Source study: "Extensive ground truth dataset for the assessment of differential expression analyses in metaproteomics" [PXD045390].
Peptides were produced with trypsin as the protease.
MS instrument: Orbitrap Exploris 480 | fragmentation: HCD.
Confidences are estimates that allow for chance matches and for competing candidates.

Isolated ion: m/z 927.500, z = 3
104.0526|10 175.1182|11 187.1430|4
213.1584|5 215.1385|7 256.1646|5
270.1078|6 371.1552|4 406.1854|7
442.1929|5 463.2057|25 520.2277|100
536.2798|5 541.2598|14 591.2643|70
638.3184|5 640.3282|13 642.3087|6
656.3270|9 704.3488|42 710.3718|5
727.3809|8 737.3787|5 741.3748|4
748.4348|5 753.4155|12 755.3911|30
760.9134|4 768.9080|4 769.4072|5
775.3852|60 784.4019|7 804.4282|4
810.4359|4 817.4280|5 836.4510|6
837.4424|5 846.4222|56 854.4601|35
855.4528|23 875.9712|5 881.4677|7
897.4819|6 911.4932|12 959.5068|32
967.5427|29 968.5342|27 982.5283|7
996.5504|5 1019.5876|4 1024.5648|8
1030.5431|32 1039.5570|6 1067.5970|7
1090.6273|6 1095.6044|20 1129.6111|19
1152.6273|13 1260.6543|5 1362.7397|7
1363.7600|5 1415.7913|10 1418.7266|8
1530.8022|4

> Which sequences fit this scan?
ITPGDTAVVLGAGPIGTMVAIAALAGGC(cam)AR [99%]

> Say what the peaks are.
520.2277 y5+ | 591.2643 y6+ | 775.3852 y8+ | 846.4222 y9+ | 704.3488 y7+ | 854.4601 b9+ | 959.5068 y10+ | 1030.5431 y11+ | 755.3911 b8+ | 967.5427 b10+ | 463.2057 y4+ | 1095.6044 b12+ | 1129.6111 y12+ | 541.2598 int(PGDTAV) | 1152.6273 b13+ | 175.1182 y1+ | 104.0526 Imm-M | 656.3270 b7+ | 1024.5648 b11+ | 1418.7266 y15+ | 215.1385 b2+ | 406.1854 y3+ | 270.1078 int(PGD) | 836.4510 b9-H2O+ | 1260.6543 y13+ | 737.3787 b8-H2O+ | 442.1929 int(PGDTA) | 213.1584 int(VL) | 256.1646 int(AIA) | 638.3184 b7-H2O+ | 371.1552 int(TPGD) | 187.1430 a2+

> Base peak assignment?
For m/z 520.2277, the assignment is y5+: the last 5 residues (GGCAR), charge 1+.